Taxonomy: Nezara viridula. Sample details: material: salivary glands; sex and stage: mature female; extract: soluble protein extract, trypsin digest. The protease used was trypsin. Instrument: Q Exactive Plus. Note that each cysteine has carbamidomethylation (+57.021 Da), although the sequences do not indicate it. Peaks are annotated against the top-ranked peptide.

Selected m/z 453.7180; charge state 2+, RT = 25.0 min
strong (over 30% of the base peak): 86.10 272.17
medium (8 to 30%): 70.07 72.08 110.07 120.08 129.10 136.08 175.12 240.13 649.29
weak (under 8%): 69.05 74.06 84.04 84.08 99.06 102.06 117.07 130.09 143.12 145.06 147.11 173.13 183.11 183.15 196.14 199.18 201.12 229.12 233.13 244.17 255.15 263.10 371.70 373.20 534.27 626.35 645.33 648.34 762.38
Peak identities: 175.12 = y1; 272.17 = y2; 534.27 = y4; 649.29 = y5; 762.38 = y6; 145.06 = b2; 255.15 = y2-17; 240.13 = b3-18; 117.07 = a2; 173.13 = int SL-28; 183.11 = int SL-18; 201.12 = int SL; 229.12 = int LD; 263.10 = int DF; 70.07 = immonium P; 86.10 = immonium L/I; 120.08 = immonium F
Shortlist:
  GSLDFDPR | 99%
Modifications: none; Monoisotopic mass: 905.4243 Da; Mass error: -3.1 ppm; Backbone bonds with an ion: 5 of 7; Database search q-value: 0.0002; From protein: Aconitate hydratase, mitochondrial (NEZAVI_LOCUS6072, A0A9P0H5S3); Residues: 505-512; Species: Nezara viridula; Measured neutral mass: 905.421 Da; Order taken from the database: G1-S2, F5-D6